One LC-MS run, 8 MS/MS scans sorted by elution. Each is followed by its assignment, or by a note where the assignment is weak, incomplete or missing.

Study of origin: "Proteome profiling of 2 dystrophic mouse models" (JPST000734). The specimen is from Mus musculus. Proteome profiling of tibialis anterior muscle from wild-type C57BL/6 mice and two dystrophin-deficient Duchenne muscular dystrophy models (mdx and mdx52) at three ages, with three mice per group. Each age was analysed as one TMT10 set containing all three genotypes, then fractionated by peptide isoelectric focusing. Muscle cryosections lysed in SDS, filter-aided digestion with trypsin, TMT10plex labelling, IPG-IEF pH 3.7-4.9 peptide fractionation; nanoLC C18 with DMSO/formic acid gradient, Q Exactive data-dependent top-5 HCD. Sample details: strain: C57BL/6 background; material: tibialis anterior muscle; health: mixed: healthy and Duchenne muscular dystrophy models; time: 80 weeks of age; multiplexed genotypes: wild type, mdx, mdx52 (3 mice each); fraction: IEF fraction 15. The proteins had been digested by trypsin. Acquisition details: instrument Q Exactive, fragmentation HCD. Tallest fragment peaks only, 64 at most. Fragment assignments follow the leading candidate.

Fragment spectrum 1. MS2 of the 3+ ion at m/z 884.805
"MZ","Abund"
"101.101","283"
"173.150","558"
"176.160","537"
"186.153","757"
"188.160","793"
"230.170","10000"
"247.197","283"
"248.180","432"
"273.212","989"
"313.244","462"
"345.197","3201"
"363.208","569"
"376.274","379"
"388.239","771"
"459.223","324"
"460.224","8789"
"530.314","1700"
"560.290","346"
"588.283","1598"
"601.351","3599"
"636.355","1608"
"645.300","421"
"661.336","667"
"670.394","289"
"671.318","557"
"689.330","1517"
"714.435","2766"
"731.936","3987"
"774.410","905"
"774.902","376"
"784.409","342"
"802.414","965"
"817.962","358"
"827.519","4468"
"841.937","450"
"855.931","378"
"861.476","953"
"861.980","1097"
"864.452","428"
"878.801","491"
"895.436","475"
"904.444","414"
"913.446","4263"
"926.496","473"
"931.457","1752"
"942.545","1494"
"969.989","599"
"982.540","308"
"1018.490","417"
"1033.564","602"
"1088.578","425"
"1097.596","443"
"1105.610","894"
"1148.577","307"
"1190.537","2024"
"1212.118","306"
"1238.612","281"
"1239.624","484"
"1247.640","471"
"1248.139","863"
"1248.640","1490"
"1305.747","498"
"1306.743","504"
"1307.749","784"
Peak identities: tag ion at 230.170; b1 at 345.197; y1 at 376.274; b2 at 460.224; y3 at 530.314; a3 at 560.290; b3 at 588.283; y4 at 601.351; int(DK(+229.16)Y) at 636.355; a4 at 661.336; b4-H2O at 671.318; b4 at 689.330; y5 at 714.435; y9^2 at 731.936; b5-H2O at 784.409; b5 at 802.414; y11^2 at 817.962; y6 at 827.519; b11^2 at 855.931; y12^2 at 861.476; y12^2 13C at 861.980; prec-H2O^3 at 878.801; b12-H2O^2 at 904.444; b12^2 at 913.446; b6 at 931.457; y7 at 942.545; b13^2 at 969.989; y14^2 at 982.540; b7 at 1018.490; y8-NH3 at 1088.578; y8 at 1105.610; b9 at 1190.537
Peptide call: (+229.16)-DDQTLESGDK(+229.16)YDIIAD(-18.01)GK(+229.16)
Estimated confidence: 90%
Calculated monoisotopic mass: 2651.3899 Da
Protein match: Titin (Ttn, A2ASS6)
Measured neutral mass: 2651.393 Da
Stretches of unproven order: G8-D9, D16-G17

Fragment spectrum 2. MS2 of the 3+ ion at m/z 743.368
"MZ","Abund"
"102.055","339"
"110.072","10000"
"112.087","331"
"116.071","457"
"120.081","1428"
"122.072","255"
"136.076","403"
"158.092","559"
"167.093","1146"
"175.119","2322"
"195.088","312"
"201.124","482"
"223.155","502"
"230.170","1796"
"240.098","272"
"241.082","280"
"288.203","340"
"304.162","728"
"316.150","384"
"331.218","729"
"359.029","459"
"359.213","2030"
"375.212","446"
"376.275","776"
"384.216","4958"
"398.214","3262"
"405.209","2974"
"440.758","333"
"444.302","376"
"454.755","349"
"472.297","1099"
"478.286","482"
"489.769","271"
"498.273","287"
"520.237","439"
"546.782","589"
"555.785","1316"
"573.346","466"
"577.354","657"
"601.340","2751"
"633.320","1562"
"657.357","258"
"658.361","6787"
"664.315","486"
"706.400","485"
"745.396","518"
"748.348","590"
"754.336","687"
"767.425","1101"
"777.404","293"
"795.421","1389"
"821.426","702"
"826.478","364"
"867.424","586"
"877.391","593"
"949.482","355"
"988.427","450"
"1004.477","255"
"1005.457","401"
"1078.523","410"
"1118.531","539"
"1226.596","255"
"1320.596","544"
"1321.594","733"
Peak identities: immonium E at 102.055; immonium H at 110.072; immonium R-NH3 at 112.087; y1-NH3 at 158.092; int(GH-CO) at 167.093; y1 at 175.119; int(GH) at 195.088; int(IS) at 201.124; tag ion at 230.170; int(ISD) at 316.150; a1 at 331.218; b1 at 359.213; b5^2 at 398.214; y3 at 405.209; a2 at 444.302; b6^2 at 454.755; b2 at 472.297; b7^2 at 498.273; y4 at 520.237; b8-H2O^2 at 546.782; b8^2 at 555.785; a3 at 573.346; b3 at 601.340; y5 at 633.320; b4 at 658.361; y6 at 748.348; a5 at 767.425; b5-H2O at 777.404; b5 at 795.421; y7 at 877.391; y8-NH3 at 988.427; y8 at 1005.457; y9 at 1118.531; y11 at 1320.596; y11 13C at 1321.594
Peptide call: (+229.16)-ELEGHISDLQEDLDSE(+14.02)R
Estimated confidence: 75%
Measured neutral mass: 2227.082 Da

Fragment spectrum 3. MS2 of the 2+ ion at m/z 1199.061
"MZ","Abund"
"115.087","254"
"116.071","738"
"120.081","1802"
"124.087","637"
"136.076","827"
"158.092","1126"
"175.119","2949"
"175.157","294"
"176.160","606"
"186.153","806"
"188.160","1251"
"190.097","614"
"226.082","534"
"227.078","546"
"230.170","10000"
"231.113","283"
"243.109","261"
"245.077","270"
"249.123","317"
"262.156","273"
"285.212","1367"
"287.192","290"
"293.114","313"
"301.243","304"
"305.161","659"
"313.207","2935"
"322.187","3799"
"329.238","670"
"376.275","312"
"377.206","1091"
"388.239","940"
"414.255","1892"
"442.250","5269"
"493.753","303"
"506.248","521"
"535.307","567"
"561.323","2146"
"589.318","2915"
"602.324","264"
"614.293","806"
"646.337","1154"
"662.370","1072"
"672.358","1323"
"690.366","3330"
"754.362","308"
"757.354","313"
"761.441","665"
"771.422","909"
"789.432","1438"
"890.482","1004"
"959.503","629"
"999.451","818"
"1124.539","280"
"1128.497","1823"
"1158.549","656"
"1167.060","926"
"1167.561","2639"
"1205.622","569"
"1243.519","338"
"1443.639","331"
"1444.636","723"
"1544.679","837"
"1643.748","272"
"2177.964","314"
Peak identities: immonium F at 120.081; immonium Y at 136.076; y1-NH3 at 158.092; y1 at 175.119; tag ion at 230.170; y2-NH3 at 305.161; y2 at 322.187; b1 at 377.206; b2-CH4SO at 442.250; b2 at 506.248; b3-CH4SO at 589.318; y4 at 614.293; b4-CH4SO at 690.366; b4 at 754.362; y5 at 757.354; b5-CH4SO at 789.432; b6-CH4SO at 890.482; y7 at 999.451; y8 at 1128.497; prec-CH4SO^2 at 1167.060; b9-CH4SO at 1205.622; y9 at 1243.519; y11 at 1443.639; y12 at 1544.679; y13 at 1643.748
Peptide call: (+229.16)-M(+15.99)EFTVTSLDENQE(+14.02)YEFR
Estimated confidence: 85%
Calculated monoisotopic mass: 2396.1045 Da
Protein match: Titin (Ttn, A2ASS6)
Measured neutral mass: 2396.107 Da
Stretches of unproven order: F3-T4, S7-L8, N11-Q12, Y14-E15

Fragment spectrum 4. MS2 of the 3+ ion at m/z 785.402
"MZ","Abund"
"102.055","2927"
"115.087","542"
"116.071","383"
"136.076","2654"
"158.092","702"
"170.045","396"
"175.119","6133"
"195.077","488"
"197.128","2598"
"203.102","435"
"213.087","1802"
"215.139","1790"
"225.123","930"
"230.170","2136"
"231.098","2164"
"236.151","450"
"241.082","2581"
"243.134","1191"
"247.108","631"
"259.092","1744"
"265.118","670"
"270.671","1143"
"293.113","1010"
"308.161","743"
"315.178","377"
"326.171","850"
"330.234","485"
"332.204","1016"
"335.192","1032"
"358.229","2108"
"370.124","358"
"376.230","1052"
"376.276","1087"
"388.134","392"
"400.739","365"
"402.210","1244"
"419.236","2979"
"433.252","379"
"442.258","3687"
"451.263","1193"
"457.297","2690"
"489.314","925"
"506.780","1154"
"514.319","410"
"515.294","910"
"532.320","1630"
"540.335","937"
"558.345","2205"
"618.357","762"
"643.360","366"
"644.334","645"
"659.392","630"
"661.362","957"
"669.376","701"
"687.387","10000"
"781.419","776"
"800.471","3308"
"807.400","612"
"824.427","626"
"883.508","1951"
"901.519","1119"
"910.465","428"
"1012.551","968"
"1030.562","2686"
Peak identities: immonium E at 102.055; immonium Y at 136.076; y1-NH3 at 158.092; y1 at 175.119; int(IT-H2O) at 197.128; int(TE-CO) at 203.102; int(TE-H2O) at 213.087; int(IT) at 215.139; int(EI-H2O) at 225.123; tag ion at 230.170; int(TE) at 231.098; int(EE-H2O) at 241.082; int(EI) at 243.134; int(EE) at 259.092; int(EY-CO) at 265.118; int(EY) at 293.113; y2-NH3 at 315.178; a1 at 330.234; y2 at 332.204; b1 at 358.229; int(EEE-H2O) at 370.124; int(EEE) at 388.134; y3-NH3 at 402.210; y3 at 419.236; b2 at 457.297; y4-NH3 at 515.294; y4 at 532.320; b3-H2O at 540.335; b3 at 558.345; y5-NH3 at 644.334; a4 at 659.392; y5 at 661.362; b4-H2O at 669.376; b4 at 687.387; b5 at 800.471; y6-NH3 at 807.400; y6 at 824.427; b6-H2O at 883.508; b6 at 901.519; b7-H2O at 1012.551; b7 at 1030.562
Peptide call: (+229.16)-QVTEITEIEEEYEISR(+0.98)R
Estimated confidence: 90%
Calculated monoisotopic mass: 2353.1852 Da
Protein match: Titin (Ttn, A2ASS6)
Measured neutral mass: 2353.184 Da
Stretches of unproven order: I8-E11

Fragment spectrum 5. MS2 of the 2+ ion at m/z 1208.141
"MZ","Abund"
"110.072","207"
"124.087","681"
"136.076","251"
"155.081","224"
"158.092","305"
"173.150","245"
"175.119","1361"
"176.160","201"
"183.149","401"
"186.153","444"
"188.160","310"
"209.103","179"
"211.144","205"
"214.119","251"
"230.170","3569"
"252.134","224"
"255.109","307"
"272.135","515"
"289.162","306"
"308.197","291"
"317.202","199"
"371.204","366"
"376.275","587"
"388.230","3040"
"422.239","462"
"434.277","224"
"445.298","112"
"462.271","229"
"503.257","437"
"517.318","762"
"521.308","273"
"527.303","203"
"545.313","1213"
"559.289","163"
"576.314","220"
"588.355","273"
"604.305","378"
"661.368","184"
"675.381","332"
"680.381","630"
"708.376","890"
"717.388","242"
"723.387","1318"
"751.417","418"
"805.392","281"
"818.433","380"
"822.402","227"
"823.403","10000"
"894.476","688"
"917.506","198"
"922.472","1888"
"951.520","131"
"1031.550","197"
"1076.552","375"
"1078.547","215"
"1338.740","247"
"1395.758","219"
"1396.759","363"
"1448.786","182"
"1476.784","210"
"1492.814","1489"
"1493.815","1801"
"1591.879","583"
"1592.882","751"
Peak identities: immonium Y at 136.076; int(PG) at 155.081; y1-NH3 at 158.092; y1 at 175.119; int(PL-CO) at 183.149; int(PL) at 211.144; int(NV) at 214.119; tag ion at 230.170; int(PGP) at 252.134; y2-NH3 at 272.135; y2 at 289.162; int(PPL) at 308.197; b1 at 317.202; y3-NH3 at 371.204; y3 at 388.230; int(PPLN) at 422.239; int(PGPPL) at 462.271; y4 at 503.257; a2 at 517.318; int(PPLNV) at 521.308; b2-H2O at 527.303; b2 at 545.313; int(PGPPLN) at 576.314; y5 at 604.305; a3 at 680.381; b3 at 708.376; y6 at 717.388; b4-H2O at 805.392; y7 at 818.433; b4 at 823.403; a5 at 894.476; y8 at 917.506; b5 at 922.472; y9 at 1031.550; b7 at 1076.552; y12 at 1338.740; y13 at 1395.758; y13 13C at 1396.759; y14 at 1492.814; y14 13C at 1493.815; y15 at 1591.879; y15 13C at 1592.882
Peptide call: (+229.16)-SK(+100.02)YDVPGPPLNVTITDVNR as its M+1 isotope
Estimated confidence: 90%
Calculated monoisotopic mass: 2413.2692 Da
Protein match: Titin (Ttn, A2ASS6)
Measured neutral mass: 2414.267 Da (M+1 peak)
Stretches of unproven order: P8-L10

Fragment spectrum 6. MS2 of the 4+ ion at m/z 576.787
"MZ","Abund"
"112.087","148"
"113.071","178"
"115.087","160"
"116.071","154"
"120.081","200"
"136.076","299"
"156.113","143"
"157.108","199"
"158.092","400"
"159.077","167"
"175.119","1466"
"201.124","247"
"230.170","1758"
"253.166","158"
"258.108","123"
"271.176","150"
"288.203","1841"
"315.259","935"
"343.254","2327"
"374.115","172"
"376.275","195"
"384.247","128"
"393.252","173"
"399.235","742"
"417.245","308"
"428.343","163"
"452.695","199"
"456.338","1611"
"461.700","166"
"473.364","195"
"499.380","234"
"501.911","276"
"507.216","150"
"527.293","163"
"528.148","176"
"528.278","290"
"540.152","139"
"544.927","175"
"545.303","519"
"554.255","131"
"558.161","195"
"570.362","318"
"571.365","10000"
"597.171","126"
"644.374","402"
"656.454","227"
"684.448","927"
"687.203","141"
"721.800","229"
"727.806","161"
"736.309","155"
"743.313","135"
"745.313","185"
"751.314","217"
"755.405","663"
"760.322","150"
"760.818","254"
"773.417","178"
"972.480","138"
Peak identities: immonium R-NH3 at 112.087; immonium F at 120.081; y1-H2O at 157.108; y1-NH3 at 158.092; int(TG) at 159.077; y1 at 175.119; tag ion at 230.170; int(QE) at 258.108; y2-NH3 at 271.176; y2 at 288.203; a1 at 315.259; b1 at 343.254; y3-H2O at 399.235; y3 at 417.245; a2 at 428.343; b2 at 456.338; y7-H2O^2 at 461.700; y4-H2O at 527.293; y4-NH3 at 528.278; y4 at 545.303; b3 at 571.365; y5 at 644.374; a4 at 656.454; b4 at 684.448; y14-H2O^2 at 751.314; y6-H2O at 755.405; y14^2 at 760.322; y14^2 13C at 760.818; y6 at 773.417
Peptide call: (+229.16)-IIDITGGGSFSSEEVQELR + a calcium ion in place of two protons (+37.947 Da) (site open)
Estimated confidence: 90%
Protein match: Phosphorylase b kinase gamma catalytic chain, skeletal muscle/heart isoform (Phkg1, P07934)
Measured neutral mass: 2303.119 Da

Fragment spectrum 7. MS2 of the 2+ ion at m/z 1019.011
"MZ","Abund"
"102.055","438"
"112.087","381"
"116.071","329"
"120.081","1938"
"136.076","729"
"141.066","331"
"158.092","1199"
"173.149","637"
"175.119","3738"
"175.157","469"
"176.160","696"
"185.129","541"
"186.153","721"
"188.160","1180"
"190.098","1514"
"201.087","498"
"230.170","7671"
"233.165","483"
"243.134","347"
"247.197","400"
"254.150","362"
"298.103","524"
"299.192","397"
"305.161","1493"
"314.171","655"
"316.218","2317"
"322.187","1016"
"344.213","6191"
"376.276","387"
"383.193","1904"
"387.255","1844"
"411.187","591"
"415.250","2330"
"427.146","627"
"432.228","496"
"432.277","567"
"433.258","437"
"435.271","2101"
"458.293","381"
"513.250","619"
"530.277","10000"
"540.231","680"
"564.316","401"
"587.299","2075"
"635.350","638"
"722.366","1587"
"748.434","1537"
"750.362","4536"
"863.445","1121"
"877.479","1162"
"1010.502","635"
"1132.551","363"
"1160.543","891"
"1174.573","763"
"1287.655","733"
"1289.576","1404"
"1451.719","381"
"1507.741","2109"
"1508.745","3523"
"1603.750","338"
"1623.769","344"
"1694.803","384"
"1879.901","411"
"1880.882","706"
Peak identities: immonium E at 102.055; immonium R-NH3 at 112.087; immonium F at 120.081; immonium Y at 136.076; y1-NH3 at 158.092; y1 at 175.119; int(LA) at 185.129; int(AE) at 201.087; tag ion at 230.170; int(EL) at 243.134; int(D(-18.01)AE) at 298.103; y2-NH3 at 305.161; int(ELA) at 314.171; a1 at 316.218; y2 at 322.187; b1 at 344.213; a2 at 387.255; int(ID(-18.01)AE) at 411.187; b2 at 415.250; int(D(-18.01)AEE) at 427.146; y3 at 435.271; b3-NH3 at 513.250; b3 at 530.277; y4 at 564.316; b4 at 587.299; y5 at 635.350; a5 at 722.366; y6 at 748.434; b5 at 750.362; b6 at 863.445; y7 at 877.479; prec-NH3^2 at 1010.502; a9 at 1132.551; b9 at 1160.543; y10 at 1174.573; y11 at 1287.655; b10 at 1289.576; y13 at 1507.741; y13 13C at 1508.745
Peptide call: (+229.16)-NADGYID(-18.01)AEELAEIFR
Estimated confidence: 75%
Close rivals: (+229.16)-NADGYIDAE(-18.01)ELAEIFR, probability 10%
Protein match: Troponin C, skeletal muscle (Tnnc2, P20801)
Measured neutral mass: 2036.007 Da

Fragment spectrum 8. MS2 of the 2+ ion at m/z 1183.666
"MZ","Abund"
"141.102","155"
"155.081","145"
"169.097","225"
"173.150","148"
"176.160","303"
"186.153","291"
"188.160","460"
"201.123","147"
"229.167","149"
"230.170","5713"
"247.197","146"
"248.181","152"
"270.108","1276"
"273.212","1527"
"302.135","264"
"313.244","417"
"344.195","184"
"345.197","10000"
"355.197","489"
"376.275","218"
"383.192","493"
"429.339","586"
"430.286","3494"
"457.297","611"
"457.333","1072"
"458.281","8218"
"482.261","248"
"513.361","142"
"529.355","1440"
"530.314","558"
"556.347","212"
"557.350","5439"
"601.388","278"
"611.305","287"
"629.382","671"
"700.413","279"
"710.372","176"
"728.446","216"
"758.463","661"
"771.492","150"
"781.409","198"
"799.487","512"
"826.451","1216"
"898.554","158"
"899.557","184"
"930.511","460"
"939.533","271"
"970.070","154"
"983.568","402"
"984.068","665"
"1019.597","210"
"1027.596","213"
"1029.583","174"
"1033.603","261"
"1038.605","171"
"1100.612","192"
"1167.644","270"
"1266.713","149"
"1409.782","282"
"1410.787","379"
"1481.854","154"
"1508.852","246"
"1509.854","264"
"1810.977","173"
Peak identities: int(PA-CO) at 141.102; int(PG) at 155.081; int(PA) at 169.097; tag ion at 230.170; int(PGD) at 270.108; y3 at 302.135; b1 at 345.197; y4-H2O at 383.192; int(K(+229.16)V-CO) at 429.339; a2 at 430.286; int(K(+229.16)V) at 457.333; b2 at 458.281; int(PGDIV) at 482.261; a3 at 529.355; int(GDK(+229.16)) at 530.314; b3 at 557.350; int(PGDIVE) at 611.305; int(VGDK(+229.16)) at 629.382; y5 at 758.463; b6 at 826.451; y7 at 930.511; b7 at 939.533; b15^2 at 983.568; b15^2 13C at 984.068; y8 at 1029.583; b8 at 1038.605; y9 at 1100.612; b9 at 1167.644; b10 at 1266.713; y12-H2O at 1409.782; y12-H2O 13C at 1410.787
Peptide call: (+229.16)-DIVPGDIVEVAVGDK(+229.16)VPAD
Estimated confidence: 99%
Calculated monoisotopic mass: 2365.3146 Da
Measured neutral mass: 2365.317 Da
Stretches of unproven order: P4-D6, G13-D14, P17-D19